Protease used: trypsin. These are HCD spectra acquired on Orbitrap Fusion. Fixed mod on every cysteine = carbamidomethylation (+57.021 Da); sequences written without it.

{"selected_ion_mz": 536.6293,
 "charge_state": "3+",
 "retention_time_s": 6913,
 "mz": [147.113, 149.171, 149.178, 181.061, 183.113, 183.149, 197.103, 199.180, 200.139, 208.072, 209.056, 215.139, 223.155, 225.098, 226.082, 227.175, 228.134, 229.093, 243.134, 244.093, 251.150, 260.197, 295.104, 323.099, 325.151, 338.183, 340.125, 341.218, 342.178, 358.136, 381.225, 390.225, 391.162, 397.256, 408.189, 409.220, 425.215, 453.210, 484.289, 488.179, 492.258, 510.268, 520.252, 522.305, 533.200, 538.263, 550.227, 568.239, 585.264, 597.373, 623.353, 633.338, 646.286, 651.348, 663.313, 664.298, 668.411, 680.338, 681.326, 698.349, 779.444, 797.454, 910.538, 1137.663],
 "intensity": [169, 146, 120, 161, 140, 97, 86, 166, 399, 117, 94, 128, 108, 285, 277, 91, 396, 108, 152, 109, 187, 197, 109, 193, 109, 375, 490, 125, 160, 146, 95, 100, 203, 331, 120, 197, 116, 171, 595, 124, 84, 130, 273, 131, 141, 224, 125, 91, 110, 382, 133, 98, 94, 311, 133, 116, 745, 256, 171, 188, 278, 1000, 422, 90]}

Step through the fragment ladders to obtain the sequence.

The precursor m/z of 536.6293 at charge 3+ translates to a neutral mass of 1606.866 Da.

y ladder, read from the C-terminal end, beginning with water plus a proton (19.018):
y1 147.113: +128.095 = K
y2 260.197: +113.084 = L/I
y3 397.256: +137.059 = H
y4 484.289: +87.033 = S
y5 597.373: +113.084 = L/I
y6 668.411: +71.038 = A
y7 797.454: +129.043 = E
y8 910.538: +113.084 = L/I
y10 1137.663: +227.125 = a gap, perhaps A + R, or L/I + N, or Q + V
Gap between the last y ion and the whole peptide (MH+): 470.21 = a gap (residues unknown)

b ladder, starting at 1.007 for a proton, read from the N-terminus:
b2 244.093: +243.086 = a gap, perhaps D + Q, or E + N, or G + W
b3 358.136: +114.043 = N
b5 585.264: +227.128 = a gap, perhaps A + R, or L/I + N, or Q + V
b6 698.349: +113.085 = L/I

Across the two ladders, b 358.136 to the complement of y 1137.663: 113.08 = L/I
Across the two ladders, b 585.264 to the complement of y 1137.663: 114.05 = N

Combined: <243.086>NLNLLEALSHLK. These steps give only the mass of each gap. Leu and Ile weigh the same, so both are written L.

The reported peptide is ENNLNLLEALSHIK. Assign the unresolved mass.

EN weighs 243.086, for the gap of 243.086.
The peptide's calculated mass is 1606.868 Da.

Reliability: 99%
Fragment ions: y1 at 147.113; internal SH-CO at 197.103; internal LL-CO at 199.180; internal NL-CO at 200.139; internal LE-CO at 215.139; internal HI-CO at 223.155; internal SH at 225.098; b2-H2O at 226.082; internal LL at 227.175; internal NL at 228.134; internal NN at 229.093; internal LE at 243.134; b2 at 244.093; internal HI at 251.150; y2 at 260.197; internal LSH at 338.183; b3-H2O at 340.125; internal LNL at 341.218; internal NNL at 342.178; b3 at 358.136; y7-H2O++ at 390.225; y3 at 397.256; internal ALSH at 409.220; b4-H2O at 453.210; y4 at 484.289; b5-NH3 at 568.239; b5 at 585.264; y5 at 597.373; y6 at 668.411; b6-H2O at 680.338; b6-NH3 at 681.326; b6 at 698.349; y7-H2O at 779.444; y7 at 797.454; y8 at 910.538; y10 at 1137.663